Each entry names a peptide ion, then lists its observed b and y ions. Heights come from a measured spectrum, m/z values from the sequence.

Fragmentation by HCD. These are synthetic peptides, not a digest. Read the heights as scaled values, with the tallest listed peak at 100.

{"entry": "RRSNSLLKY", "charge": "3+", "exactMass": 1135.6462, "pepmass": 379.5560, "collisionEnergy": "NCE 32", "moz": [157.11, 182.08, 257.65, 301.16, 310.18, 357.70, 400.24, 414.25, 423.26, 478.29, 514.28, 601.32, 714.40, 827.48], "I": [4, 92, 8, 86, 10, 100, 90, 63, 35, 59, 2, 8, 29, 6], "ann": ["b2²⁺", "y1", "b4²⁺", "b5²⁺", "y2", "b6²⁺", "b3", "b7²⁺", "y3", "b8²⁺", "b4", "b5", "b6", "b7"]}

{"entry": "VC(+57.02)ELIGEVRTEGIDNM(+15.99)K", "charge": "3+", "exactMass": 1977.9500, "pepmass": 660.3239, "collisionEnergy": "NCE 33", "moz": [147.11, 260.11, 294.15, 389.15, 408.19, 502.23, 523.22, 589.80, 654.32, 672.34, 682.83, 693.32, 739.37, 795.91, 860.43, 900.45, 923.41, 940.45, 1079.52], "I": [22, 95, 17, 76, 32, 23, 16, 26, 11, 10, 100, 12, 81, 65, 79, 4, 5, 29, 5], "ann": ["y1", "b2", "y2", "b3", "y3", "b4", "y4", "y10²⁺", "y11²⁺", "b6", "y12²⁺", "y6", "y13²⁺", "y14²⁺", "y15²⁺", "b8", "y8", "y16²⁺", "y9"]}

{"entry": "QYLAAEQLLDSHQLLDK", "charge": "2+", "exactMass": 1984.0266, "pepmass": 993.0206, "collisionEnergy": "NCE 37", "moz": [147.11, 262.14, 292.13, 375.22, 405.21, 476.25, 488.31, 616.37, 676.33, 753.43, 804.39, 840.46, 955.48, 1068.57, 1181.65, 1309.71, 1438.75, 1509.79, 1580.83], "I": [25, 39, 92, 26, 100, 20, 30, 24, 18, 32, 7, 64, 36, 33, 20, 8, 8, 20, 20], "ann": ["y1", "y2", "b2", "y3", "b3", "b4", "y4", "y5", "b6", "y6", "b7", "y7", "y8", "y9", "y10", "y11", "y12", "y13", "y14"]}

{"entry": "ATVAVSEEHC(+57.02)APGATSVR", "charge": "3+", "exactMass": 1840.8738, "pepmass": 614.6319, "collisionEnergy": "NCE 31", "moz": [173.09, 175.12, 272.16, 343.20, 344.19, 361.22, 462.27, 528.26, 533.30, 590.33, 592.78, 657.30, 687.38, 700.81, 741.34, 750.35, 758.42, 785.87, 835.40, 885.93, 918.45, 1055.51, 1155.51, 1184.55, 1313.59, 1400.62], "I": [19, 6, 11, 15, 14, 2, 6, 20, 2, 9, 7, 5, 63, 65, 5, 56, 27, 100, 44, 1, 32, 12, 2, 3, 2, 3], "ann": ["b2", "y1", "b3", "b4", "y7²⁺", "y3", "y4", "y10²⁺", "y5", "y6", "y11²⁺", "y12²⁺", "y7", "y13²⁺", "b15²⁺", "y14²⁺", "y8", "y15²⁺", "y16²⁺", "y17²⁺", "y9", "y10", "b11", "y11", "y12", "y13"]}

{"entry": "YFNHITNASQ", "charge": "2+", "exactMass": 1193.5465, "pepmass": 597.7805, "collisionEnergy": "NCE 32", "moz": [147.08, 234.11, 445.71, 562.24, 675.32, 776.37, 890.42, 961.45, 1048.48], "I": [100, 66, 12, 37, 38, 18, 27, 38, 10], "ann": ["y1", "y2", "b7²⁺", "b4", "b5", "b6", "b7", "b8", "b9"]}

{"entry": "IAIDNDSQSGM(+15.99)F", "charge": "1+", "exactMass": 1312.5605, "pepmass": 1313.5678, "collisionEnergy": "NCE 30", "moz": [185.13, 298.21, 313.12, 413.24, 457.18, 585.23, 642.31, 672.27, 787.29, 857.40, 944.43], "I": [84, 35, 81, 68, 100, 74, 76, 41, 38, 55, 44], "ann": ["b2", "b3", "y2", "b4", "y4", "y5", "b6", "y6", "y7", "b8", "b9"]}

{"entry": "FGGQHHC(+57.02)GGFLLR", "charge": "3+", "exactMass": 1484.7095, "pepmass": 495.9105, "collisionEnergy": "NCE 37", "moz": [175.12, 205.10, 262.12, 288.20, 332.65, 401.29, 411.72, 441.18, 469.69, 480.25, 527.24, 543.22, 548.36, 548.78, 605.38, 641.32, 662.40, 664.30, 669.83, 822.43, 938.37, 959.49, 1096.55], "I": [54, 23, 9, 16, 2, 20, 2, 1, 10, 48, 5, 2, 10, 37, 17, 9, 63, 2, 48, 100, 5, 69, 10], "ann": ["y1", "b2", "b3", "y2", "b6²⁺", "y3", "y7²⁺", "b8²⁺", "b9²⁺", "y8²⁺", "b5", "b10²⁺", "y4", "y9²⁺", "y5", "y11²⁺", "y6", "b6", "y12²⁺", "y7", "b9", "y8", "y9"]}

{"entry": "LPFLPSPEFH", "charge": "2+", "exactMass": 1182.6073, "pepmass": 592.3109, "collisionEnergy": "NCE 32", "moz": [156.08, 211.14, 303.15, 358.21, 471.30, 529.24, 535.77, 616.27, 713.33, 826.41, 973.48], "I": [19, 23, 16, 66, 12, 44, 7, 12, 100, 23, 15], "ann": ["y1", "b2", "y2", "b3", "b4", "y4", "y9²⁺", "y5", "y6", "y7", "y8"]}

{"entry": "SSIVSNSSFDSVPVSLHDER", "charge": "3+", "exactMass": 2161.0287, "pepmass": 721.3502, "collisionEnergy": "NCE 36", "moz": [175.07, 175.12, 278.63, 288.16, 304.16, 378.69, 387.22, 419.19, 476.75, 556.25, 669.33, 756.36, 855.43, 952.48, 1051.55, 1138.59, 1253.61, 1400.68], "I": [9, 9, 2, 17, 32, 2, 3, 4, 8, 10, 5, 18, 6, 100, 7, 11, 8, 4], "ann": ["b2", "y1", "y4²⁺", "b3", "y2", "y6²⁺", "b4", "y3", "y8²⁺", "y4", "y5", "y6", "y7", "y8", "y9", "y10", "y11", "y12"]}

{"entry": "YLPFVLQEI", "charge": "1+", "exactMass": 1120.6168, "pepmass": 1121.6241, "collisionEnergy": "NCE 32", "moz": [132.10, 261.14, 277.15, 374.21, 389.20, 502.29, 521.28, 620.34, 733.43, 845.48, 861.49, 990.53], "I": [18, 7, 49, 29, 22, 13, 39, 100, 26, 56, 8, 8], "ann": ["y1", "y2", "b2", "b3", "y3", "y4", "b4", "b5", "b6", "y7", "b7", "b8"]}

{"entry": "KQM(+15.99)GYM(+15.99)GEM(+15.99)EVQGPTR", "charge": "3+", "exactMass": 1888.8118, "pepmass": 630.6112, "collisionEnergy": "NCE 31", "moz": [175.12, 187.11, 257.16, 276.17, 279.65, 312.64, 329.19, 373.22, 386.16, 404.20, 414.67, 430.24, 461.22, 467.23, 479.19, 552.71, 558.30, 617.23, 624.28, 657.37, 771.32, 786.41, 828.34, 933.45, 957.38, 1104.42, 1119.51, 1233.46, 1332.53], "I": [11, 2, 3, 2, 2, 3, 2, 13, 6, 8, 2, 72, 4, 4, 8, 12, 100, 8, 22, 37, 14, 38, 9, 20, 18, 2, 5, 8, 3], "ann": ["y1", "y3²⁺", "b2", "y2", "y5²⁺", "b5²⁺", "y6²⁺", "y3", "b6²⁺", "b3", "b7²⁺", "y4", "b4", "y8²⁺", "b8²⁺", "b9²⁺", "y5", "b10²⁺", "b5", "y6", "b6", "y7", "b7", "y8", "b8", "b9", "y10", "b10", "b11"]}